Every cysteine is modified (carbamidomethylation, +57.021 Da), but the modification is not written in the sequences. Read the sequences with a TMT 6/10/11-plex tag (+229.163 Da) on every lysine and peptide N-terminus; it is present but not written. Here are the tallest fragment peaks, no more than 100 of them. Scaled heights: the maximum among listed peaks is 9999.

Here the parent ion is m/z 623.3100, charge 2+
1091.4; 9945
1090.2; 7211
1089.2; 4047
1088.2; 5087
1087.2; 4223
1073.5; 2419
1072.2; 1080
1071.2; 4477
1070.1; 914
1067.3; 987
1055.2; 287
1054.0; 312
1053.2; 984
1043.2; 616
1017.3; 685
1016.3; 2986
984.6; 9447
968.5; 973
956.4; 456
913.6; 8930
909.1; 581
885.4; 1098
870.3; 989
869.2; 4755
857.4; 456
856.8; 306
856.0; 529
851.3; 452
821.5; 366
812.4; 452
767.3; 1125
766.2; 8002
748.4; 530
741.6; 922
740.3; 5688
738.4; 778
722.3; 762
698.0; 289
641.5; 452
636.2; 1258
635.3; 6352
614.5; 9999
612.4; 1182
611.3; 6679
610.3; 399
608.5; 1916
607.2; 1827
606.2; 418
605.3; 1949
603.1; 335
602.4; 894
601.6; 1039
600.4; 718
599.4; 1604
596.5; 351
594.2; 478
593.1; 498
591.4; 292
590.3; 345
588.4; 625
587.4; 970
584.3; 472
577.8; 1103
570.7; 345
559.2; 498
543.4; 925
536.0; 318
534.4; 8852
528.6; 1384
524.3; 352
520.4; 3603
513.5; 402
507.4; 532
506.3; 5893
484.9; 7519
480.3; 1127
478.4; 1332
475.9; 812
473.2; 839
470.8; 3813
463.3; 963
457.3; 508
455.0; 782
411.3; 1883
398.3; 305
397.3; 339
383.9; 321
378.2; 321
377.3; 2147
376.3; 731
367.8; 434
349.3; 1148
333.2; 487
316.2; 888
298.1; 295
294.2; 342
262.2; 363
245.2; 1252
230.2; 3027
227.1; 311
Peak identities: 262.2 y_2; 333.2 y_3; 480.3 y_4; 611.3 y_5; 740.3 y_6; 869.2 y_7; 377.3 b_1; 506.3 b_2; 635.3 b_3; 766.2 b_4; 913.6 b_5; 984.6 b_6; 245.2 y_2-17; 316.2 y_3-17; 463.3 y_4-17; 722.3 y_6-18; 851.3 y_7-18; 748.4 b_4-18; 349.3 a_1; 478.4 a_2; 607.2 a_3; 614.5 p-18^2; 378.2 b_1 M+1; 507.4 b_2 M+1; 612.4 y_5 M+1; 636.2 b_3 M+1; 767.3 b_4 M+1; 870.3 y_7 M+1
Best candidate: FEEMFASR (0.99)
Modified residues: only the fixed ones
Formula: C53[13C]4H85N12[15N]O16S
Monoisotopic mass: 1244.6062 Da
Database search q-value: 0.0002
Neutral mass: 1244.605 Da

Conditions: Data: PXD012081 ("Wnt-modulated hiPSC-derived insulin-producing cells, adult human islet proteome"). The sample derives from Homo sapiens. Sample details: run type: fraction series; material: hiPSC-derived pancreatic endocrine cells and adult pancreatic islets (mixed in TMT pool); extract: basic pH reversed-phase peptide fraction. Cleavage enzyme: trypsin. Fragmentation was carried out by CID, with Orbitrap Fusion as the instrument. Expect fragment mass errors of up to 0.5 m/z.